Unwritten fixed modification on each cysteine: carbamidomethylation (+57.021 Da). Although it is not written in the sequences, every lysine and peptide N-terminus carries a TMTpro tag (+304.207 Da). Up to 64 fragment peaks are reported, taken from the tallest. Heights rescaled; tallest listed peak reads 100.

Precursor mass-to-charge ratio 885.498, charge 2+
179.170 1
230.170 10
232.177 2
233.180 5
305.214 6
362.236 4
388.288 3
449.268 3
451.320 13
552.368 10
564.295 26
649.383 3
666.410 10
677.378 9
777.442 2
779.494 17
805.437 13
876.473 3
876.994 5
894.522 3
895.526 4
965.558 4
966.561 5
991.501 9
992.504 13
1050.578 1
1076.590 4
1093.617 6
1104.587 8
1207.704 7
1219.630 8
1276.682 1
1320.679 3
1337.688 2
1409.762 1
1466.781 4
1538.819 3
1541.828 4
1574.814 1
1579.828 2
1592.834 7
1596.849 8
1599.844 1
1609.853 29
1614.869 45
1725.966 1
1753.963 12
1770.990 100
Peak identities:
b3+	564.295
y4+	779.494
b5+	805.437
y1+	451.320
y2+	552.368
y3+	666.410
b7+	991.501
b4+	677.378
b8+	1104.587
intact tag	305.214
y7+	1093.617
b1+	362.236
y6+	965.558
y7-NH3+	1076.590
y5+	894.522
b6+	876.473
y3-NH3+	649.383
b2+	449.268
a5+	777.442
Candidate: GSDIQADLNTK, 99%
Mods: only the fixed ones
Chemical formula: C63[13C]14H130N16[15N]4O26
Theoretical neutral mass: 1768.9816 Da
Share of listed intensity explained: 35%
Cleavages seen: 10 of 10
Protein: Lysosome-associated membrane glycoprotein 1 (LAMP1, A0A9F2NAD8)
Location: 136-146
Neutral mass: 1768.981 Da
Order taken from the database: none

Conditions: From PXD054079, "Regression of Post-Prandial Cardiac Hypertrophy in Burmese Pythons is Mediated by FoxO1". Source organism: Python bivittatus. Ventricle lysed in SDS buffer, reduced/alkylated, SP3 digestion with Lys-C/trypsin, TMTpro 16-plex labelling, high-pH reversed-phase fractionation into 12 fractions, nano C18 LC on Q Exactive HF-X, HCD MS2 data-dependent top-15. Experimental condition: material: heart ventricle tissue; mixed: pooled feeding timepoints (TMT multiplex). The proteins had been digested by trypsin. Analysis was carried out on Q Exactive HF-X. Where isotope peaks gave a fragment's charge, it was converted to its singly charged m/z.